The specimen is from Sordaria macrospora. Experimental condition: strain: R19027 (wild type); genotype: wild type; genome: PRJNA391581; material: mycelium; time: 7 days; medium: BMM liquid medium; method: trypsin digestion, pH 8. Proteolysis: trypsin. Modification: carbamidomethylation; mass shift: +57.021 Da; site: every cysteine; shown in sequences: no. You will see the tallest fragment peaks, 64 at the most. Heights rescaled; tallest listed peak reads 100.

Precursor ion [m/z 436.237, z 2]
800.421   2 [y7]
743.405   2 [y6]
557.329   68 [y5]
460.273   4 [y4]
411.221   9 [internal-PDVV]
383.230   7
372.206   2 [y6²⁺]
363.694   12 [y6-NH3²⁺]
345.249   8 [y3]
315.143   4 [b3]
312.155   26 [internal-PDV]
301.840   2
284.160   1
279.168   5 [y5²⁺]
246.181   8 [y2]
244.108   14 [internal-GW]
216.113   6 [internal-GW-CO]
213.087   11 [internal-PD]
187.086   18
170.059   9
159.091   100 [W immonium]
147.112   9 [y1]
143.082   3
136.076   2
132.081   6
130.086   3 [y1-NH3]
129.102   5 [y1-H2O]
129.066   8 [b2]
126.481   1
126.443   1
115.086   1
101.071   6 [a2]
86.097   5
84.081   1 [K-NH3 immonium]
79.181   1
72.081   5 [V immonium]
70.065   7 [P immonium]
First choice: AGWPDVVK
Probability correct: 99%
Modified residues: none; Chemical formula: C41H62N10O11; Protein: arginine--tRNA ligase (SMACR_08028, A0A8S8ZRE2); Residues: 652-659; Observed mass: 870.459 Da; Termini: one end was not made by the enzyme